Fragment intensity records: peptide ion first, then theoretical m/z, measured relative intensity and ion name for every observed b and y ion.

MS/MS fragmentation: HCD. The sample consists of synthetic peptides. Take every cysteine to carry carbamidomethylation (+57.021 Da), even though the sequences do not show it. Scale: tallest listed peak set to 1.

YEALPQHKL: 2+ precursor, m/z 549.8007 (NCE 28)
260.197=0.080 (y2)
293.113=0.610 (b2)
311.687=0.060 (y5++)
364.150=0.720 (b3)
368.229=0.010 (y6++)
397.256=0.150 (y3)
403.748=0.100 (y7++)
468.269=0.080 (y8++)
477.234=0.090 (b4)
484.253=0.020 (b8++)
525.314=0.030 (y4)
622.367=1.000 (y5)
735.451=0.160 (y6)
806.488=0.570 (y7)
839.405=0.040 (b7)
935.531=0.120 (y8)

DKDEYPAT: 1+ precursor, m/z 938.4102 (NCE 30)
244.129=0.280 (b2)
288.155=0.680 (y3)
359.156=0.310 (b3)
451.219=0.370 (y4)
488.199=0.340 (b4)
651.262=1.000 (b5)
748.315=0.100 (b6)
819.352=0.130 (b7)

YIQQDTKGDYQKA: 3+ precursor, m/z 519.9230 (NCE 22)
218.150=0.030 (y2)
277.155=0.290 (b2)
405.213=0.070 (b3)
455.735=0.200 (y8++)
509.272=0.020 (y4)
513.249=0.040 (y9++)
525.249=0.020 (b9++)
577.278=0.150 (y10++)
624.299=0.020 (y5)
641.307=1.000 (y11++)
648.299=0.050 (b5)
670.810=0.010 (b11++)
681.320=0.030 (y6)
697.849=0.130 (y12++)

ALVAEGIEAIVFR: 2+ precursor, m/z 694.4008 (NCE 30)
175.119=0.080 (y1)
185.128=0.900 (b2)
284.197=0.600 (b3)
322.187=0.140 (y2)
355.234=0.180 (b4)
421.256=0.210 (y3)
484.277=0.100 (b5)
517.287=0.030 (y9++)
534.340=0.130 (y4)
541.298=0.080 (b6)
605.377=0.280 (y5)
654.382=0.020 (b7)
734.420=0.580 (y6)
783.425=0.040 (b8)
847.504=0.190 (y7)
854.462=0.030 (b9)
904.525=1.000 (y8)
1033.568=0.580 (y9)
1104.605=0.830 (y10)
1203.673=0.210 (y11)

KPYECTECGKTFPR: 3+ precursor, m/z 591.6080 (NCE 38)
175.119=0.210 (y1)
226.155=0.170 (b2)
272.172=0.480 (y2)
324.695=0.030 (y5++)
353.206=0.030 (y6++)
389.218=0.060 (b3)
390.173=0.320 (b6++)
419.240=0.370 (y3)
433.221=0.170 (y7++)
497.742=0.040 (y8++)
518.261=0.080 (b4)
520.288=1.000 (y4)
548.266=0.090 (y9++)
628.282=0.240 (y10++)
648.383=0.180 (y5)
678.292=0.060 (b5)
692.803=0.200 (y11++)
705.404=0.540 (y6)
774.334=0.210 (y12++)
779.339=0.070 (b6)
822.861=0.160 (y13++)
865.435=0.570 (y7)
908.382=0.060 (b7)
994.477=0.260 (y8)
1095.525=0.300 (y9)
1125.434=0.030 (b9)
1255.556=0.270 (y10)
1384.598=0.200 (y11)
1547.662=0.080 (y12)

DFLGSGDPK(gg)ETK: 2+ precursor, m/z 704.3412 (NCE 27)
147.113=0.040 (y1)
248.160=0.080 (y2)
263.103=0.640 (b2)
376.187=0.140 (b3)
377.203=0.040 (y3)
433.208=0.080 (b4)
488.241=0.050 (y8++)
516.751=0.080 (y9++)
520.240=0.030 (b5)
573.293=0.290 (y10++)
692.289=0.030 (b7)
716.394=0.590 (y5)
831.421=0.070 (y6)
888.442=0.270 (y7)
975.474=0.270 (y8)
1031.479=0.020 (b9)
1032.496=1.000 (y9)
1145.580=0.180 (y10)
1160.522=0.020 (b10)

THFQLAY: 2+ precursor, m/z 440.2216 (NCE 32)
182.081=0.930 (y1)
239.114=0.550 (b2)
253.118=0.150 (y2)
257.624=0.040 (b4++)
386.182=0.460 (b3)
514.241=1.000 (b4)
627.325=0.360 (b5)
698.362=0.080 (b6)

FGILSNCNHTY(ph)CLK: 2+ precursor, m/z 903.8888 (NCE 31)
147.113=0.260 (y1)
205.097=0.250 (b2)
260.197=0.120 (y2)
318.181=1.000 (b3)
420.228=0.270 (y3)
645.244=0.090 (y9++)
663.257=0.270 (y4)
688.760=0.680 (y10++)
745.302=0.920 (y11++)
764.305=0.410 (y5)
801.844=0.210 (y12++)
830.355=0.110 (y13++)
901.364=0.370 (y6)
1015.407=0.230 (y7)
1175.437=0.210 (y8)
1289.480=0.360 (y9)
1376.512=0.880 (y10)
1489.596=0.210 (y11)